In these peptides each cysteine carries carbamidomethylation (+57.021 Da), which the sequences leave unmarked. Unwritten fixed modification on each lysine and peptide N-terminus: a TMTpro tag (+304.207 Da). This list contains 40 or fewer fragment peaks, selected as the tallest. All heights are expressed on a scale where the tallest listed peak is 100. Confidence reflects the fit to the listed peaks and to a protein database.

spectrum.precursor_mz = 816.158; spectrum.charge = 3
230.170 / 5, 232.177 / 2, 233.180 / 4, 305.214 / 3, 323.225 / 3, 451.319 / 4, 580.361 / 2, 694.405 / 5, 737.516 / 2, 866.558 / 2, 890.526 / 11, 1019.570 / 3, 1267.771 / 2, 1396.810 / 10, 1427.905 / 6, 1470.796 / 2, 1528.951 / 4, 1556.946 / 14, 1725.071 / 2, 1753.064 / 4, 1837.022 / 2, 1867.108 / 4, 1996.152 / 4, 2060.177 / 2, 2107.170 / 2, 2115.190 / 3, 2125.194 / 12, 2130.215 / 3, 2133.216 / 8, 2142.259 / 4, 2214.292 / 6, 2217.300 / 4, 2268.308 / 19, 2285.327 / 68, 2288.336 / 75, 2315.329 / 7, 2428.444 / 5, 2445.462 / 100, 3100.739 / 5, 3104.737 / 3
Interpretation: KEKEEPVNEK
Estimated probability: 0.90
Formula: C84[13C]28H188N18[15N]8O32
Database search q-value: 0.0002
Protein match: AFG3 like matrix AAA peptidase subunit 2 (Afg3l2, F1LN92)
Location: 790-799
Taxon: Rattus norvegicus
Residues the ladder does not order: K3-E4, P6-V7
Explained peaks: 451.319 -> y1+; 580.361 -> y2+; 694.405 -> y3+; 890.526 -> y5+; 1019.570 -> y6+; 737.516 -> b1+; 866.558 -> b2+; 1427.905 -> b4+; 1556.946 -> b5+; 1753.064 -> b7+; 1867.108 -> b8+; 1996.152 -> b9+; 1528.951 -> a5+; 1725.071 -> a7+; 305.214 -> tag ion

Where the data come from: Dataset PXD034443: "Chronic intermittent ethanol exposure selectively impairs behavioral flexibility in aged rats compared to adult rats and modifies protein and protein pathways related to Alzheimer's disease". Taxon: Rattus norvegicus. Recorded for this sample: material: hippocampus; time: aged (70 weeks old at start); tmt mix: ethanol gavage and water gavage rats; fraction: 17. Protein cleavage by trypsin. Run on Q Exactive HF.